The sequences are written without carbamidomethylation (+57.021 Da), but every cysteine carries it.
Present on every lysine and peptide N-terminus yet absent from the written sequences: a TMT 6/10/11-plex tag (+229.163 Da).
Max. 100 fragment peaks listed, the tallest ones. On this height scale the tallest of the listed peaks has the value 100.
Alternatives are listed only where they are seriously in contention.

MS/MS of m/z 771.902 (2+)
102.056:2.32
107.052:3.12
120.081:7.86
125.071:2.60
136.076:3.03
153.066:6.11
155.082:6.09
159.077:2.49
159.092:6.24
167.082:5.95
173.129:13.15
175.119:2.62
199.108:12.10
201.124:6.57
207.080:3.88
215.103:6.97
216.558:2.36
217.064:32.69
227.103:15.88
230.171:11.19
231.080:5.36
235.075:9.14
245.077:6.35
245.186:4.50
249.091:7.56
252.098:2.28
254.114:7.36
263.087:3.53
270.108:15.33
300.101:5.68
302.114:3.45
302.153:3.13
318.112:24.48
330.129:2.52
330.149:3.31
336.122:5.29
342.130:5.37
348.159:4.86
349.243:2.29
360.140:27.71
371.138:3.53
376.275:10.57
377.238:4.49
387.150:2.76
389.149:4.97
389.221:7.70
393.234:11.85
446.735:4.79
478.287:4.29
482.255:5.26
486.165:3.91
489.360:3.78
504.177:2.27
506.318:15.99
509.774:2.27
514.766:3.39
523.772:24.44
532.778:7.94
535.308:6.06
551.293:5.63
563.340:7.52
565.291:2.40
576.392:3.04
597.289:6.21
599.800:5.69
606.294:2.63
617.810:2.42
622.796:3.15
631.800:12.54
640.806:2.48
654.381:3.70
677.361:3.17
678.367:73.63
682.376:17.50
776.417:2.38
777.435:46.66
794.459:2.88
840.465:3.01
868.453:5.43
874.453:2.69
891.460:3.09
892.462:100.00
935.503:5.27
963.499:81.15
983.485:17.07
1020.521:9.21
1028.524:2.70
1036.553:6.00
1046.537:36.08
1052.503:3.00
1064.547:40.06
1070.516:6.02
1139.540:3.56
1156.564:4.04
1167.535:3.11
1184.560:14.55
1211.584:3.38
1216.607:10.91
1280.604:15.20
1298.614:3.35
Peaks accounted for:
136.08,imm(Y)
173.13,internal SI-CO
201.12,internal SI
207.08,internal M[+15.9949]S-CO
215.10,internal DV
217.06,internal M[+15.9949]S-H2O
230.17,whole tag
231.08,internal TM[+15.9949]-H2O
235.08,internal M[+15.9949]S
245.19,y2
249.09,internal TM[+15.9949]
318.11,internal TM[+15.9949]S-H2O
330.13,internal DVD
330.15,internal M[+15.9949]SI-H2O
336.12,internal TM[+15.9949]S
348.16,internal M[+15.9949]SI
387.15,internal GDVD
393.23,b1
506.32,b2
563.34,b3
678.37,b4
777.44,b5
874.45,b6-H2O
892.46,b6
935.50,a7
963.50,b7
1036.55,a8
1046.54,b8-H2O
1064.55,b8
1211.58,b9
1280.60,b10-H2O
1298.61,b10
Possible sequences:
- YLGDVDATM[+15.9949]SIL 99%
Chemical formula: C65[13C]4H112N13[15N]O23S | Backbone bonds with an ion: 10 of 11 | Protein: Complement C3 (C3, P01027) | Taxon: Mus musculus | Neutral mass: 1541.789 Da | Cleavage: one end was not made by the enzyme | Stretches of unproven order: none

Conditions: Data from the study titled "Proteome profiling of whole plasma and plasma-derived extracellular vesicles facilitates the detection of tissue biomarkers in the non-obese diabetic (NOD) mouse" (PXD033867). Derived from Mus musculus. Recorded for this sample: strain: NOD; fraction: HiRIEF fraction 01. Proteolysis was carried out with trypsin. MS instrument: Q Exactive HF | fragmentation: HCD.